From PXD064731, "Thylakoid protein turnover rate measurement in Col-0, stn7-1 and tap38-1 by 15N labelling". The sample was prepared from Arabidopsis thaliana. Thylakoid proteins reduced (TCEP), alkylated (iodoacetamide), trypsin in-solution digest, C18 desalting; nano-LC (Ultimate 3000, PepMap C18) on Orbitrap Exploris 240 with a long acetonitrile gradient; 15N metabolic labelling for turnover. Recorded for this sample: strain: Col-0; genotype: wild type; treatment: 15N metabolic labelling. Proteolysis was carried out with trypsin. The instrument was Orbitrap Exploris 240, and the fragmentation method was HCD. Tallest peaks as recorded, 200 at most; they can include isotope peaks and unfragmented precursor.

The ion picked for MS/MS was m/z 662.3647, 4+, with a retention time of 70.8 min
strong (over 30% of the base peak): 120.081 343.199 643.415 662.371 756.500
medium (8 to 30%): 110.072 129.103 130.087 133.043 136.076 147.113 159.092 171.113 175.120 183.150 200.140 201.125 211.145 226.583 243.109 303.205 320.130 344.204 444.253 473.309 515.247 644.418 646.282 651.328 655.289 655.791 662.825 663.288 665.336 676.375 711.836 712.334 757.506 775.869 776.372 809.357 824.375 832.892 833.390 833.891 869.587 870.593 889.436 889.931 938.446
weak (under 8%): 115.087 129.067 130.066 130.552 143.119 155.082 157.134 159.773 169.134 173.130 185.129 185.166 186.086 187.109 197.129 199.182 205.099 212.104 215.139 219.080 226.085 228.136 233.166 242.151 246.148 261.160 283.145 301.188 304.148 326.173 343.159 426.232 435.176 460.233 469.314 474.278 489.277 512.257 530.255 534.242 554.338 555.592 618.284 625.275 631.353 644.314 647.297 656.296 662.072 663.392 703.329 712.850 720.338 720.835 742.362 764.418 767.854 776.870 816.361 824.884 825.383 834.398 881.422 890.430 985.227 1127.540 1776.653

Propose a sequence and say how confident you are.
* KDEAAMYKNEEIQNLILGLGLGVK: 99%

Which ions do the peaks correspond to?
129.10 y(1)-H2O, 130.09 y(1)-NH3, 136.08 Imm-Y, 147.11 y(1), 228.14 GLG internal, 303.21 y(3), 473.31 y(5), 515.25 b(5), 555.59 b(14)(3+), 643.42 y(7), 644.42 y(7) isotope, 646.28 b(6), 655.29 b(11)(2+), 655.79 b(11)(2+) isotope, 656.30 b(11)(2+) 2nd isotope, 703.33 b(12)-NH3(2+), 711.84 b(12)(2+), 712.33 b(12)(2+) isotope, 756.50 y(8), 757.51 y(8) isotope, 775.87 b(13)(2+), 776.37 b(13)(2+) isotope, 776.87 b(13)(2+) 2nd isotope, 809.36 b(7), 824.38 b(14)-NH3(2+), 824.88 b(14)-NH3(2+) isotope, 825.38 b(14)-NH3(2+) 2nd isotope, 832.89 b(14)(2+), 833.39 b(14)(2+) isotope, 833.89 b(14)(2+) 2nd isotope, 834.40 b(14)(2+) 3rd isotope, 869.59 y(9), 870.59 y(9) isotope, 889.44 b(15)(2+), 889.93 b(15)(2+) isotope, 890.43 b(15)(2+) 2nd isotope

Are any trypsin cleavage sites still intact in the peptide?
2: after K1 and K8.

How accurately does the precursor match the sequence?
Error in ppm: +7.5 (calculated m/z 662.3597).